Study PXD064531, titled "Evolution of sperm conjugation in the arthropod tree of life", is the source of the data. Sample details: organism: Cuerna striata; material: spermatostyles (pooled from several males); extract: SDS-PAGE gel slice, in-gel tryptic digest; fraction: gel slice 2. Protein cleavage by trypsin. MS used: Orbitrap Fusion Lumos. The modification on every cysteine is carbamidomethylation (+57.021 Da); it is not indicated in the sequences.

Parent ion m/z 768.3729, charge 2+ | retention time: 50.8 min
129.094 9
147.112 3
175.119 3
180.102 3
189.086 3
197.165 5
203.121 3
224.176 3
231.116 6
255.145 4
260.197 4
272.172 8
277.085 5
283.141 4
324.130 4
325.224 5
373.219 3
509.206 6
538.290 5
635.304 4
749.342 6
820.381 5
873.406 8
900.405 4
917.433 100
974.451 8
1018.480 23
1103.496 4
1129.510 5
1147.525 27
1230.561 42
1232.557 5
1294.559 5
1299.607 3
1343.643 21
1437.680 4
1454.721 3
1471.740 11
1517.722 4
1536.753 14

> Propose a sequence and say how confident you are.
KLM[Oxidation]ETPANMMTPR
Certainty: 99%

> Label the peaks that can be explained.
175.119 → y1
224.176 → b2-H2O
255.145 → y2-NH3
272.172 → y2
277.085 → M[Oxidation]E internal
283.141 → PAN internal
325.224 → b3-CH4SO
373.219 → y3
635.304 → y5
749.342 → y6
820.381 → y7
900.405 → y8-NH3
917.433 → y8
1018.480 → y9
1129.510 → y10-H2O
1147.525 → y10
1230.561 → y11-CH4SO
1294.559 → y11
1343.643 → y12-CH4SO

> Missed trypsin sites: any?
n = 1; after K1.

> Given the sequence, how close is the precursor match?
From the calculated m/z, 768.3726, an error of +0.4 ppm follows.

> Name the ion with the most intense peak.
The peak at m/z 917.433 belongs to y8, i.e. the last 8 residues (PANMMTPR), charge 1+.